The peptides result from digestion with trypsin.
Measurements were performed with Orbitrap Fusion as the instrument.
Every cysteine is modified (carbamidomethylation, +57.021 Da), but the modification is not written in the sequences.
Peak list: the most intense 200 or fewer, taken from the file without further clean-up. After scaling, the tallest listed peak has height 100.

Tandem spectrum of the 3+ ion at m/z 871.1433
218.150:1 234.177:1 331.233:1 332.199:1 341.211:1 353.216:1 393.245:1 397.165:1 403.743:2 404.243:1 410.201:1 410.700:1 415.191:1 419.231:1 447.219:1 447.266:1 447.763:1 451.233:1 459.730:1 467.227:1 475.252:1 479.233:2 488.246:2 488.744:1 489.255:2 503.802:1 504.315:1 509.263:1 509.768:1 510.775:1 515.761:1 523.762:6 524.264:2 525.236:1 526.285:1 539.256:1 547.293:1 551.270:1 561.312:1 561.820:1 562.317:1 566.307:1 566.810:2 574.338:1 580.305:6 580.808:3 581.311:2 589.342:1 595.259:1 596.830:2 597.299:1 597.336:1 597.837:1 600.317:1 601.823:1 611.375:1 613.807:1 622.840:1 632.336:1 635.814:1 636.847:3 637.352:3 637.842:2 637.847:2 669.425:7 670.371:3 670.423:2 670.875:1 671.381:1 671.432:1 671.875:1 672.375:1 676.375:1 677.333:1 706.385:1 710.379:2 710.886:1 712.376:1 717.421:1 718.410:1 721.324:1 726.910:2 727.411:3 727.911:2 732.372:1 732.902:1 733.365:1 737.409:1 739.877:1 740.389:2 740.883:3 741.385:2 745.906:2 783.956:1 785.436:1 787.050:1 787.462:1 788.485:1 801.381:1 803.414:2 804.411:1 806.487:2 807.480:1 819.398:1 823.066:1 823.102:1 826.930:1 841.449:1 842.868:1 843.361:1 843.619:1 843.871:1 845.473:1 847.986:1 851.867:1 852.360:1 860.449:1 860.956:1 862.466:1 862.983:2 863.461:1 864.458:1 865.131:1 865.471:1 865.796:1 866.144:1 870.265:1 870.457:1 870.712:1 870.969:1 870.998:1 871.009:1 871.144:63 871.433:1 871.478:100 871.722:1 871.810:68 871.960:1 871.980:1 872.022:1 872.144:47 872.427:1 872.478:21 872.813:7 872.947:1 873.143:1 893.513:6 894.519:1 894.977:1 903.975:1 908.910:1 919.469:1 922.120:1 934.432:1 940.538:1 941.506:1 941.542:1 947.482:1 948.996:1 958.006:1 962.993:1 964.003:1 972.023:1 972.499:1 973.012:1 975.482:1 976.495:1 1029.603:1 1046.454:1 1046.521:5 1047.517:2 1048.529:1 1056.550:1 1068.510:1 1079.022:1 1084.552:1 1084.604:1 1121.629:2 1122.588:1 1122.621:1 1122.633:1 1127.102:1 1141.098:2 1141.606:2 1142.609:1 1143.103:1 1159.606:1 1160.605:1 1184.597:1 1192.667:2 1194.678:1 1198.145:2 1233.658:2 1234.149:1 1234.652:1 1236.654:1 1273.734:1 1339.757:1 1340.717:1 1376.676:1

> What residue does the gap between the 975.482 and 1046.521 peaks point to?
The gap comes to 71.039. The residue that fits is alanine (A), residue mass 71.037.

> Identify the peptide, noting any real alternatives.
FRQ(deam)IADSVGAILFADISHPAGLIAK
Match probability: 95%
Alternative assignments: -

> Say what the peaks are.
precursor³⁺ 13C: 871.478
precursor³⁺ 13C2: 871.810
precursor³⁺: 871.144
y7: 669.425
b11²⁺: 580.305
y9: 893.513
b10²⁺: 523.762
b10: 1046.521
y13²⁺: 670.371
y14²⁺ 13C: 727.411
b12²⁺ 13C: 637.352
b12²⁺: 636.847
b11²⁺ 13C: 580.808
b10²⁺ 13C: 524.264
y8: 806.487
y14²⁺: 726.910
b10 13C: 1047.517
b22²⁺ 13C: 1141.606
y12²⁺: 596.830
b11²⁺ 13C2: 581.311
y11: 1121.629
y14²⁺ 13C2: 727.911
b15²⁺: 803.414
b13²⁺: 710.379
b9²⁺: 488.246
y7 13C: 670.423
y8²⁺: 403.743
b22²⁺: 1141.098
b9-H2O²⁺: 479.233
y12: 1192.667
b14²⁺: 745.906
b8²⁺: 459.730
b9: 975.482
precursor-H2O³⁺ 13C: 865.471
b11 13C: 1160.605
b13²⁺ 13C: 710.886
y9 13C: 894.519
y2: 218.150
y9²⁺: 447.266
y12²⁺ 13C2: 597.837
b9²⁺ 13C: 488.744
y10²⁺: 503.802
b6: 732.372
y13²⁺ 13C: 670.875
b7: 819.398
b7²⁺: 410.201
b11: 1159.606
y12²⁺ 13C: 597.336
y3: 331.233
y14-NH3²⁺: 718.410
y11²⁺: 561.312
precursor-H2O³⁺: 865.131
y7 13C2: 671.432
b7-H2O: 801.381
b10 13C2: 1048.529
y11 13C: 1122.633
y19²⁺: 940.538
y8²⁺ 13C: 404.243
b5-NH3: 600.317
b21²⁺: 1084.552
y13²⁺ 13C2: 671.381
LFAD internal: 447.219
b7²⁺ 13C: 410.700
b18-H2O²⁺: 962.993

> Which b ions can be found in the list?
b6, b7, b8, b9, b10, b11, b12, b13, b14, b15, b21 and b22.